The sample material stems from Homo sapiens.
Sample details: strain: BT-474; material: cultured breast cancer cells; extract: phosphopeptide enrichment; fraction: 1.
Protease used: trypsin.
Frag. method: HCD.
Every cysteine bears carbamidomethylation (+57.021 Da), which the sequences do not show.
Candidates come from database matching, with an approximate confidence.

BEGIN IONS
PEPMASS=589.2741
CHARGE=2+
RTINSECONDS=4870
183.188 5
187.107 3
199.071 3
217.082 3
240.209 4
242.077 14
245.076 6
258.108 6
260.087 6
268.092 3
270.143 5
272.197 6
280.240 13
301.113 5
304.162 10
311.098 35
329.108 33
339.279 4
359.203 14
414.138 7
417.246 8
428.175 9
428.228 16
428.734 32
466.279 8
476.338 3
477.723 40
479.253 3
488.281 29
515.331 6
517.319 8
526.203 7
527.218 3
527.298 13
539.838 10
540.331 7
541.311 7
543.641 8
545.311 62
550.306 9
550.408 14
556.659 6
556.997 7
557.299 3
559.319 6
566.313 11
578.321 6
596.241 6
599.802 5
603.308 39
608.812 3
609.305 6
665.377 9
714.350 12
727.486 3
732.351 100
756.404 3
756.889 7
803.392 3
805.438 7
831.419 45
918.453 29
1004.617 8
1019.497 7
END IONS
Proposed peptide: (carb)-DTSVEDALER
Probability correct: 0.90
PTMs: carbamylation on the N-terminus | Theoretical neutral mass: 1176.5259 Da | Precursor error: +6.6 ppm | Intensity explained: 42% | Bond coverage: 8 of 9 | From protein: Large ribosomal subunit protein uL24m (MRPL24, Q96A35) | Location: 176-185 | Order not fixed by the main ion series: E9-R10
Ion assignments: internal-SV at 187.107; internal-ED-CO at 217.082; b2-H2O at 242.077; internal-ED at 245.076; b2 at 260.087; y2 at 304.162; b3-H2O at 329.108; y3 at 417.246; b4-H2O at 428.175; y4 at 488.281; y5 at 603.308; y6 at 732.351; y7 at 831.419; y8 at 918.453; y9 at 1019.497